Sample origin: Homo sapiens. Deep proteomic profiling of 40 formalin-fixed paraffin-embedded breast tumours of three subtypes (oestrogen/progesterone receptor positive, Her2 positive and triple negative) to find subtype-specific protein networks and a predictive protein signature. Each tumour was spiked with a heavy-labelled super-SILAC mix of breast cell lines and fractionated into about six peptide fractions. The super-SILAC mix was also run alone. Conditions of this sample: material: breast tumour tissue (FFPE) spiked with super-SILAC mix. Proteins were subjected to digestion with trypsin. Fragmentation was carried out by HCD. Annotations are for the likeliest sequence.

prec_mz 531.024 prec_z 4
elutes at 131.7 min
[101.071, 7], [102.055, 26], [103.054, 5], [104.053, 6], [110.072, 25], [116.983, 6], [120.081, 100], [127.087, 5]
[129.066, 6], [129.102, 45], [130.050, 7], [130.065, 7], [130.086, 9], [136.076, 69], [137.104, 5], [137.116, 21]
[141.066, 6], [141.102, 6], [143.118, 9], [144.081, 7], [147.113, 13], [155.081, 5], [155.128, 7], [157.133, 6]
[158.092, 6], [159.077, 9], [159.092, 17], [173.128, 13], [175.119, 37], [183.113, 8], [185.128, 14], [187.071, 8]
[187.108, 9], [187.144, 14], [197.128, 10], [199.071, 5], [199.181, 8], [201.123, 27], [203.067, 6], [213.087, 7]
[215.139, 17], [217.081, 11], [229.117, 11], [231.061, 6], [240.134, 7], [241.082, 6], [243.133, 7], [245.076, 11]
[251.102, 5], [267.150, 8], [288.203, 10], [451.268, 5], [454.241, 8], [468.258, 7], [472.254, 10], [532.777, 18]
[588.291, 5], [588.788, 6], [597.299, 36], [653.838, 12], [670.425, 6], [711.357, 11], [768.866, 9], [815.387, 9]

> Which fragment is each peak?
175.12: y1
451.27: y3
468.26: y7++
532.78: y8++
597.30: y9++
653.84: y10++
711.36: y11++
768.87: y12++
472.25: b5
815.39: b8
158.09: y1-NH3
588.29: y9-H2O++
588.79: y9-NH3++
240.13: b2-NH3
120.08: b2-H2O++
454.24: b5-H2O
141.07: internal GT-H2O
159.08: internal GT
187.14: internal TL-CO
197.13: internal TL-H2O
201.12: internal LD-CO
203.07: internal DD-CO
215.14: internal TL
229.12: internal LD
231.06: internal DD
243.13: internal LE
101.07: imm(Q)
102.06: imm(E)
136.08: imm(Y)

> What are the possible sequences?
KQGGTLDDLEEQARELYR
ID confidence: 0.99

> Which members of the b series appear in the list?
b5 and b8.